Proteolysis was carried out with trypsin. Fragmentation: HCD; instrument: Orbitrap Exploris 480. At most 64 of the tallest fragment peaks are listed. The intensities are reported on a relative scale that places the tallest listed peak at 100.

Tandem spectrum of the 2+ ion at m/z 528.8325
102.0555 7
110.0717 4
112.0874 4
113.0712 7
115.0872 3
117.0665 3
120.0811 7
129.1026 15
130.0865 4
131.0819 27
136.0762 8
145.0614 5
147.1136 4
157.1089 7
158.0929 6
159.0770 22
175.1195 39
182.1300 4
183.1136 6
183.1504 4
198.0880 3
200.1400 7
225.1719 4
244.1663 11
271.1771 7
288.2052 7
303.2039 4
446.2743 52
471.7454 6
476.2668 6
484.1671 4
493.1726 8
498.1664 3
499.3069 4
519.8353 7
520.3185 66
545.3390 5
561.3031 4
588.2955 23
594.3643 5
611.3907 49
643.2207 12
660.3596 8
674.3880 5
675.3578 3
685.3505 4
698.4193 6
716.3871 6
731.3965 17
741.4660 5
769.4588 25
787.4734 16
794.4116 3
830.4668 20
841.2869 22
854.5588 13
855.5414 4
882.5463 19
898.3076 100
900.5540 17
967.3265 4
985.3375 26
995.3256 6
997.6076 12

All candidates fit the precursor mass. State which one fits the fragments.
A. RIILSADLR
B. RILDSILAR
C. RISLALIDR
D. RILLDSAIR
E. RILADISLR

Answer: D

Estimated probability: 0.99
Annotated peaks:
ion	m/z
y1	175.12
y2	288.21
y4	446.27
y5	561.30
y6	674.39
y7	787.47
y8	900.55
b5	611.39
b6	698.42
b7	769.46
b8	882.55
y1-H2O	157.11
y1-NH3	158.09
y2-NH3	271.18
b5-NH3	594.36
a7	741.47
p-NH3²⁺	520.32
imm R-NH3	112.09
Probably co-isolated: QVVADLEGVK, charge 2, m/z 529.30; its peaks: y1 147.11, y3 303.20, y6 660.36, y7 731.40, y8 830.47